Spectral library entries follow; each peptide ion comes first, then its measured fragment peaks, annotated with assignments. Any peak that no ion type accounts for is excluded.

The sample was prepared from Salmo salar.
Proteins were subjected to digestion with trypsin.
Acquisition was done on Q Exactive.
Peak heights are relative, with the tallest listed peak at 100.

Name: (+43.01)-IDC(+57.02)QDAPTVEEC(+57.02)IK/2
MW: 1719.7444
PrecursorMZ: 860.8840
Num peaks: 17
157.0971 20 b1
272.1246 12 b2
276.0649 30 int DC(+57.02)
289.0975 18 int C(+57.02)Q
404.1228 31 int DC(+57.02)Q
420.2286 30 y3
519.1522 34 int DC(+57.02)QD
531.2561 9 y4-H2O
549.2694 24 y4
678.3148 37 y5
716.2936 10 int PTVEEC(+57.02)
777.3789 10 y6
957.4714 10 y8-H2O
975.4831 100 y8
1046.5155 30 y9
1161.5533 21 y10
1272.5696 14 y11-NH3
Confidence: high, 85%